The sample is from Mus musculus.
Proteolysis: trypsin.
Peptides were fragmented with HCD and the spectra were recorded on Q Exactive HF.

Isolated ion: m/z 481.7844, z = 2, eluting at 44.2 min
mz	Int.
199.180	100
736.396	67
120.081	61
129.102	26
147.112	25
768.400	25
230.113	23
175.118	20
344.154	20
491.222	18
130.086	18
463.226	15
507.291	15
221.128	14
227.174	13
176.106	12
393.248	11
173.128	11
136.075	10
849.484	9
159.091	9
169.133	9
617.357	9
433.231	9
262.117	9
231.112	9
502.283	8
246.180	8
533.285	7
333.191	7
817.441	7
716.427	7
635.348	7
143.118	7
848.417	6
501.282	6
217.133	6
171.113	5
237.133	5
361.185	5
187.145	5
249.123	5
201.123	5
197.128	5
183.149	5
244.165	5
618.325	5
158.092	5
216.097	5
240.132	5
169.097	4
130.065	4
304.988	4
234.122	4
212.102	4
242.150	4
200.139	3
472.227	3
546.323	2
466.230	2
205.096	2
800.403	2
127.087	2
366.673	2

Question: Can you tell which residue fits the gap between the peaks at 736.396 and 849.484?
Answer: Delta = 113.088; match: leucine or isoleucine (L/I) (residue mass 113.084).

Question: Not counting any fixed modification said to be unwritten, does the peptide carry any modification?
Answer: No, none.

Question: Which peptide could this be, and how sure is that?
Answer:
  LITQNFVK (99%)

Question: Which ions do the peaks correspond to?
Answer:
- 147.112: y1
- 246.180: y2
- 393.248: y3
- 507.291: y4
- 635.348: y5
- 736.396: y6
- 849.484: y7
- 227.174: b2
- 129.102: y1-H2O
- 130.086: y1-NH3
- 618.325: y5-NH3
- 199.180: a2
- 212.102: internal TQ-H2O
- 230.113: internal TQ
- 234.122: internal NF-CO
- 262.117: internal NF
- 344.154: internal TQN
- 361.185: internal NFV
- 491.222: internal TQNF
- 120.081: immonium F

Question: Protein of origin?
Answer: MAGE family member B11 (Mageb11, G3UW88), residues 227 to 234.

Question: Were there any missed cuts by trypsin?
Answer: Zero.

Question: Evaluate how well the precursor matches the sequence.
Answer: Against the calculated m/z of 481.7871, the error is -5.6 ppm.